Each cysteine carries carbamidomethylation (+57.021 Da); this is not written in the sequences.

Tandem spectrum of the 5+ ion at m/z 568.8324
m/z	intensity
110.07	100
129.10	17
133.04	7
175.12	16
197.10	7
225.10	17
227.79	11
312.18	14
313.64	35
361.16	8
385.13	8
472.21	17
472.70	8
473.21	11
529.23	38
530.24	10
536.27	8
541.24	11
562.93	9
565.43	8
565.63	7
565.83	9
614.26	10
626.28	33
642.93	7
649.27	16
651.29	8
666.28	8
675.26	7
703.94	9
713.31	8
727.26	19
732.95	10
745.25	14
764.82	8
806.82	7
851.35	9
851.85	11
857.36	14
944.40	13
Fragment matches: {"y1": 175.12, "y2": 312.18, "y3": 472.21, "y4": 529.23, "y5": 626.28, "y5^2": 313.64, "y6": 713.31, "y8": 857.36, "y9": 944.40, "y9^2": 472.70, "y10^2": 541.24, "y10^3": 361.16, "y12^2": 649.27, "y16^2": 851.35, "y19^3": 666.28, "b3": 385.13, "b7": 745.25, "b16-H2O^2": 806.82, "a1": 133.04, "precursor-NH3^5": 565.43, "int(SH-CO)": 197.10, "int(SH)": 225.10, "imm(H)": 110.07, "precursor-NH3^5 iso1": 565.63, "precursor-NH3^5 iso2": 565.83, "y16^2 iso1": 851.85}
Possible identities:
1. CSHSDASVASHSSTESEHSGSSPGCHR 99%
Modified residues: only the fixed ones
Calculated mass: 2839.1270 Da
Share of listed intensity explained: 75%
Protein: Dynamin-binding protein (Dnmbp, Q6TXD4)
Position in protein: 1353-1379
Organism: Mus musculus
Neutral mass: 2839.126 Da
Stretches of unproven order: C1-H3, S4-S7, A9-H11, S12-E15, S16-E17, G20-S21

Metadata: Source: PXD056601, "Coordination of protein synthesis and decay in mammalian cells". The sample originates from Mus musculus. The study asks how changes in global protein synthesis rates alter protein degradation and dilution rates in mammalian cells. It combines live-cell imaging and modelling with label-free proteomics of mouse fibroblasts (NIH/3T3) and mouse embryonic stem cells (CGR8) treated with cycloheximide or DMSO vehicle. Peptides were generated by digestion with trypsin. Which instrument and fragmentation? Orbitrap Exploris 480 and HCD.